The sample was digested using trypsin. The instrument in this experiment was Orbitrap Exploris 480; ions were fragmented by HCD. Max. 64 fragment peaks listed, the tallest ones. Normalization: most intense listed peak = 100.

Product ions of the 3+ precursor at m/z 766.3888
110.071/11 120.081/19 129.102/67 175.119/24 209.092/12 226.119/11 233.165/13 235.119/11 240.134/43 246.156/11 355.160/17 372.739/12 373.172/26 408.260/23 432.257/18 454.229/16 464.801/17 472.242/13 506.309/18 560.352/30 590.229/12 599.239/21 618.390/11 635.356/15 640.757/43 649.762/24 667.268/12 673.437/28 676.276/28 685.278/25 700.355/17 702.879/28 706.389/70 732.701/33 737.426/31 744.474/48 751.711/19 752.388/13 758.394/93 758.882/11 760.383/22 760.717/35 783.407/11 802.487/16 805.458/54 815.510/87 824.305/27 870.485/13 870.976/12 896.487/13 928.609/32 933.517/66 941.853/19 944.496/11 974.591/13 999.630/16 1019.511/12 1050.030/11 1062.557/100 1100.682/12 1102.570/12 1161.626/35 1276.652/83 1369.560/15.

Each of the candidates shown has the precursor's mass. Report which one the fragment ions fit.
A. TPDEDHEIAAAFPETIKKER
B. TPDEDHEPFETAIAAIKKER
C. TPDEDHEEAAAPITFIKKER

Answer: B

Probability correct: 99%
Ions assigned:
110.071  immonium H
120.081  immonium F
175.119  y1
372.739  y6²⁺
408.260  y7²⁺
432.257  y3
464.801  y8²⁺
560.352  y4
590.229  b10-H2O²⁺
599.239  b10²⁺
640.757  b11-H2O²⁺
649.762  b11²⁺
673.437  y5
676.276  b12-H2O²⁺
685.278  b12²⁺
700.355  y18³⁺
732.701  y19³⁺
737.426  y13²⁺
744.474  y6
760.383  p-H2O³⁺
760.717  p-NH3³⁺
815.510  y7
824.305  b7
870.485  y15²⁺
999.630  y9
1050.030  y18²⁺
1100.682  y10
1369.560  b12